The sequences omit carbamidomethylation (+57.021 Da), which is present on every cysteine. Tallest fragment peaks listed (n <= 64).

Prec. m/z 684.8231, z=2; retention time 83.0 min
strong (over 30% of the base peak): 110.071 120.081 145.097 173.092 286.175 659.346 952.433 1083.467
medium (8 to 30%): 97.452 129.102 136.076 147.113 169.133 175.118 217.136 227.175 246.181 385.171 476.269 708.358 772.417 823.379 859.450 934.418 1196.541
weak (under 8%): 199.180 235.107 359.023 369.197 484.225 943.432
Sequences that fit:
#1 TALMEDTMTEVK (high, 99%)
Calculated mass: 1367.6313 Da; Error: +0.3 ppm; Matched intensity: 50%; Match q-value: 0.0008; Observed mass: 1367.632 Da; Residues the ladder does not order: T1-A2, T7-M8, T9-E10
Peak identities: 147.113 [y1], 246.181 [y2], 476.269 [y4], 708.358 [y6], 823.379 [y7], 952.433 [y8], 1083.467 [y9], 1196.541 [y10], 173.092 [b2], 286.175 [b3], 129.102 [y1-H2O], 934.418 [y8-H2O], 145.097 [a2]

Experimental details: Cleaved with trypsin. The spectra were recorded on Q Exactive Plus.